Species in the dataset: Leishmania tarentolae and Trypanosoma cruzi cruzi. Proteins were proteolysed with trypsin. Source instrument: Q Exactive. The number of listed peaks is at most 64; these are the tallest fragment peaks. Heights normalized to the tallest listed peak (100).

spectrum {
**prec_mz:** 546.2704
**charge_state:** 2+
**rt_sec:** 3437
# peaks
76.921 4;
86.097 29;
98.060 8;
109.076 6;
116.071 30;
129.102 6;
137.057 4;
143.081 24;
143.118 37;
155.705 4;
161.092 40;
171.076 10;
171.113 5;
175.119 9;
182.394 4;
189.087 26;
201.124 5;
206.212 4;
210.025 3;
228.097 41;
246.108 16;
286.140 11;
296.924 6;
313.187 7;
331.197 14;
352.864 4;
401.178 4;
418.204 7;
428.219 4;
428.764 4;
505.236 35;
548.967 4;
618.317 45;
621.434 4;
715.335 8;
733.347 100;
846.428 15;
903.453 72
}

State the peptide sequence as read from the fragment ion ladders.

Neutral mass 1090.526 Da (precursor m/z 546.2704, 2+).

y series, C-terminal residue first, counted from water plus a proton (19.018):
y1 175.119: +156.101 = R
y3 418.204: +243.085 = a gap, perhaps D + Q, or E + N, or G + W
y4 505.236: +87.032 = S
y5 618.317: +113.081 = L/I
y6 733.347: +115.030 = D
y7 846.428: +113.081 = L/I
y8 903.453: +57.025 = G
Whole peptide (MH+) minus the last y ion: 188.08 = a gap, perhaps G + M, or S + T

Start at 1.007 (a proton) and follow the b series from the N-terminus:
b2 189.087: +188.080 = a gap, perhaps G + M, or S + T
b3 246.108: +57.021 = G

Together the steps give <188.080>GLDLS<243.085>R, with each open stretch written as its mass. Mass does not tell L from I, so L stands for either.

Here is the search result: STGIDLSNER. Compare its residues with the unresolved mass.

ST accounts for the 188.080 gap (calc. 188.080).
NE accounts for the 243.085 gap (calc. 243.086).
The peptide's calculated mass is 1090.525 Da.

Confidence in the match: confident
Fragment assignments: y(1)+ +R (175.119) | y(3)+ +NE (418.204) | y(4)+ +S (505.236) | y(5)+ +L (618.317) | y(6)+ +D (733.347) | y(7)+ +I (846.428) | y(8)+ +G (903.453) | b(2)+ +ST (189.087) | b(3)+ +G (246.108) | y(3)-NH3+ (401.178) | y(6)-H2O+ (715.335) | b(2)-H2O+ (171.076) | b(3)-H2O+ (228.097) | a(2)+ (161.092) | GI-CO internal (143.118) | GI internal (171.113) | LS internal (201.124) | GID internal (286.140) | L/I immonium (86.097)